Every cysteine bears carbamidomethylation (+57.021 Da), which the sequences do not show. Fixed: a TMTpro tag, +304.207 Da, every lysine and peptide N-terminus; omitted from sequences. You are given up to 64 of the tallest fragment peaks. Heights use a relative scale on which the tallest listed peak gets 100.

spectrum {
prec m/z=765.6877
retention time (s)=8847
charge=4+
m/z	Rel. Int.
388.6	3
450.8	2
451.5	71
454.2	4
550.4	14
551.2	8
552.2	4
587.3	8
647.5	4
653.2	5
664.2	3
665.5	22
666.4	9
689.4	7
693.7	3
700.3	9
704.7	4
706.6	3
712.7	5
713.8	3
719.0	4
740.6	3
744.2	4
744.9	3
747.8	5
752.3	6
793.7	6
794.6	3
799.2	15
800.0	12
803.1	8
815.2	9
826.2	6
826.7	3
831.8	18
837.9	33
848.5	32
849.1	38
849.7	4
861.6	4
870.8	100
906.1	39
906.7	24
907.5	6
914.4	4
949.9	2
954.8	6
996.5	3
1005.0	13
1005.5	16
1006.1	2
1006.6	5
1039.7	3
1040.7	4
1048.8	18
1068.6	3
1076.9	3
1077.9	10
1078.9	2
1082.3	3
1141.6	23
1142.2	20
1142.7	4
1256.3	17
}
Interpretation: LLFDIPVFHPLVDPTSGELDVK
Certainty: 99%
Alternative assignments: -
Mods: only the fixed ones
Elemental formula: C132[13C]14H229N27[15N]4O39
Calculated mass: 3058.7240 Da
Explained intensity: 46%
Bond coverage: 12 of 21
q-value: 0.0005
Residues whose order the peaks leave open: L1-D4, P6-H9, P10-L11, D13-P14, G17-E18
Fragment annotation:
mz,ion
451.5,y_1
550.4,y_2
665.5,y_3
666.4,y_3 iso1
793.7,b_4
794.6,b_4 iso1
799.2,b_11^2
837.9,y_13^2
848.5,b_12^2
906.1,y_14^2 or b_13^2
906.7,b_5
954.8,b_14^2
1005.5,b_15^2
1048.8,b_16^2
1077.9,y_17^2
1141.6,b_18^2

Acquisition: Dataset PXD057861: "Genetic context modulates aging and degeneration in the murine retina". The sample was sourced from Mus musculus. Recorded for this sample: material: retina; mixed conditions: nine mouse strains at 4, 12 and 18 months, both sexes, plus pooled carrier channel. Proteins were proteolysed with trypsin. Measured on Orbitrap Eclipse (CID). Low-resolution MS/MS; allow 0.5 m/z on fragment masses.